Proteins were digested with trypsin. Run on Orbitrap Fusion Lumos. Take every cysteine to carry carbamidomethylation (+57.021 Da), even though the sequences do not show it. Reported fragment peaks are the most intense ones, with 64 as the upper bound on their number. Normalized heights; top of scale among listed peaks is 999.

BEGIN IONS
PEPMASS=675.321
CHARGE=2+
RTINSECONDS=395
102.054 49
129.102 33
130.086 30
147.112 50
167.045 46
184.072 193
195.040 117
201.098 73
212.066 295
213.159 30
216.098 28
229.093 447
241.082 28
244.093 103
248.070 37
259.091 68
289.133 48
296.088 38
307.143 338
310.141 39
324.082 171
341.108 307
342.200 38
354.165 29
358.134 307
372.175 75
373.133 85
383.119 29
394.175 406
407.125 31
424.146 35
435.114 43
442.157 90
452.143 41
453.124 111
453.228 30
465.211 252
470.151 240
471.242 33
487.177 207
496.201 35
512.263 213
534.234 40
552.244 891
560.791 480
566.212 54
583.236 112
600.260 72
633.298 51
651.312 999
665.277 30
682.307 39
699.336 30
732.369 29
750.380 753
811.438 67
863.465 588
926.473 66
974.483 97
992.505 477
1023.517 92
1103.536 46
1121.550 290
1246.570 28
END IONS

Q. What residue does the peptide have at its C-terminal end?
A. Lysine (K).

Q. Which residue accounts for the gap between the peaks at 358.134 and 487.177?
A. The distance between the peaks is 129.043, which fits the residue mass of glutamate (E), 129.043.

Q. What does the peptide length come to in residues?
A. Residue count: 12.

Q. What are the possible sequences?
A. NNEELVVSASCK, probability 99%

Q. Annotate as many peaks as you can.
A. 147.112 -> y1 | 307.143 -> y2 | 394.175 -> y3 | 465.211 -> y4 | 552.244 -> y5 | 651.312 -> y6 | 750.380 -> y7 | 863.465 -> y8 | 992.505 -> y9 | 1121.550 -> y10 | 229.093 -> b2 | 358.134 -> b3 | 487.177 -> b4 | 600.260 -> b5 | 699.336 -> b6 | 129.102 -> y1-H2O | 130.086 -> y1-NH3 | 289.133 -> y2-H2O | 534.234 -> y5-H2O | 633.298 -> y6-H2O | 732.369 -> y7-H2O | 1103.536 -> y10-H2O | 212.066 -> b2-NH3 | 341.108 -> b3-NH3 | 470.151 -> b4-NH3 | 583.236 -> b5-NH3 | 682.307 -> b6-NH3 | 201.098 -> a2 | 213.159 -> int(LV) | 216.098 -> int(NE-CO) | 241.082 -> int(EE-H2O) | 244.093 -> int(NE) | 248.070 -> int(SC) | 259.091 -> int(EE) | 342.200 -> int(ELV) | 354.165 -> int(EEL-H2O) | 372.175 -> int(EEL) | 373.133 -> int(NEE) | 471.242 -> int(EELV) | 102.054 -> Imm-E

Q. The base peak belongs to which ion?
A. At m/z 651.312 the ion is y6, which denotes the last 6 residues (VSASCK), charge 1+.

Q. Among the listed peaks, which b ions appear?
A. b2, b3, b4, b5 and b6.